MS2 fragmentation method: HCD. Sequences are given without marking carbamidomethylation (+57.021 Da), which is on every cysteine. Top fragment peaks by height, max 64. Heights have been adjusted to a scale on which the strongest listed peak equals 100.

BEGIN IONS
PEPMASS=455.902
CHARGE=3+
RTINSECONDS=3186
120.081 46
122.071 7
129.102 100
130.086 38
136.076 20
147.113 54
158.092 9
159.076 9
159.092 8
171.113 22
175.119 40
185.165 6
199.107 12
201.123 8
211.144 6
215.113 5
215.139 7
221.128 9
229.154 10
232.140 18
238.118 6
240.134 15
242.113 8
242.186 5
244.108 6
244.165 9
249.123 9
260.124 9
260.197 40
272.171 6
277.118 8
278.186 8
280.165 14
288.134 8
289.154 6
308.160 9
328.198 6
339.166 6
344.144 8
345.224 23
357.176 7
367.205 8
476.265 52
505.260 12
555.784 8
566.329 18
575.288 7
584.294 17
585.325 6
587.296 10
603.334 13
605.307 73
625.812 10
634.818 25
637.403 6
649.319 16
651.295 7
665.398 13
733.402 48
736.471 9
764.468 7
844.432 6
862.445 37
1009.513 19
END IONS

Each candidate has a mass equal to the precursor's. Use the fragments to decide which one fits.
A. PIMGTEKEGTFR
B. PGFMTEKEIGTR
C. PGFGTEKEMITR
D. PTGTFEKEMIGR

Candidate D: PTGTFEKEMIGR. Matches among the b and y ions: 3 for A, 2 for B, 2 for C and 15 for D.

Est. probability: 0.99
Peaks accounted for: 175.119 y1+; 232.140 y2+; 345.224 y3+; 476.265 y4+; 605.307 y5+; 733.402 y6+; 367.205 y6++; 862.445 y7+; 1009.513 y8+; 505.260 y8++; 555.784 y9++; 584.294 y10++; 634.818 y11++; 199.107 b2+; 357.176 b4+; 158.092 y1-NH3+; 215.113 y2-NH3+; 328.198 y3-NH3+; 587.296 y5-H2O+; 844.432 y7-H2O+; 575.288 y10-H2O++; 625.812 y11-H2O++; 238.118 b3-H2O+; 339.166 b4-H2O+; 171.113 a2+; 159.076 int(TG); 221.128 int(TF-CO); 242.113 int(TGT-H2O); 249.123 int(TF); 260.124 int(TGT); 277.118 int(FE); 120.081 imm(F)